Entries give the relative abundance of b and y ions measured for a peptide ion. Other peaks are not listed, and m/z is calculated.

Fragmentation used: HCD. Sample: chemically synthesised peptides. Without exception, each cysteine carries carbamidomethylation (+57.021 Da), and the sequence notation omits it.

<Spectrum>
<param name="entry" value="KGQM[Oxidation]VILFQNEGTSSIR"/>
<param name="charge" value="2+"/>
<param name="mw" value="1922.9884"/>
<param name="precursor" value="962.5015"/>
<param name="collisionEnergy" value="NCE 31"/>
<productMz>175.119 288.203 314.182 375.235 461.218 462.267 560.286 620.336 673.370 786.454 863.422 898.454 933.523 991.480 1138.549 1251.633 1304.667 1364.717 1463.785</productMz>
<h>17 21 5 3 4 4 21 20 34 26 31 21 5 44 93 100 4 72 28</h>
<ann>"y1" "y2" "b3" "y3" "b4" "y4" "b5" "y6" "b6" "b7" "y8" "y16 2+" "b8" "y9" "y10" "y11" "b11" "y12" "y13"</ann>
</Spectrum>

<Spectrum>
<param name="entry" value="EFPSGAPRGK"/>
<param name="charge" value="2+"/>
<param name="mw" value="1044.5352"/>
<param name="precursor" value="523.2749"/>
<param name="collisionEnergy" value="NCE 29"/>
<productMz>147.113 277.118 336.693 385.219 457.288 458.754 528.325 585.347 589.262 672.379 769.432 899.437</productMz>
<h>1 5 2 100 7 4 2 11 1 17 31 1</h>
<ann>"y1" "b2" "y7 2+" "y8 2+" "y4" "y9 2+" "y5" "y6" "b6" "y7" "y8" "b9"</ann>
</Spectrum>

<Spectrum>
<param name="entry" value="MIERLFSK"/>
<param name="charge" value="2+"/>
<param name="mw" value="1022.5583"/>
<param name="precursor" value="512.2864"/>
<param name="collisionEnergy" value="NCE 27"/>
<productMz>147.113 234.145 245.132 322.183 325.703 374.174 381.213 390.224 395.718 439.234 446.766 494.297 530.276 643.360 650.398 779.441 790.428 877.460 892.525</productMz>
<h>44 60 28 3 2 5 17 4 3 4 28 9 10 20 20 100 79 66 44</h>
<ann>"y1" "y2" "b2" "b5 2+" "y5 2+" "b3" "y3" "y6 2+" "b6 2+" "b7 2+" "y7 2+" "y4" "b4" "b5" "y5" "y6" "b6" "b7" "y7"</ann>
</Spectrum>

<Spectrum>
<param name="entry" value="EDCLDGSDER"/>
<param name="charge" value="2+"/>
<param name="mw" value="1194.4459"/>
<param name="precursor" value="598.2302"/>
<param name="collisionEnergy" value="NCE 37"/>
<productMz>175.119 245.077 304.162 405.107 419.188 506.221 563.242 678.269 791.353 951.384 1066.411</productMz>
<h>26 9 47 12 7 7 100 95 33 11 2</h>
<ann>"y1" "b2" "y2" "b3" "y3" "y4" "y5" "y6" "y7" "y8" "y9"</ann>
</Spectrum>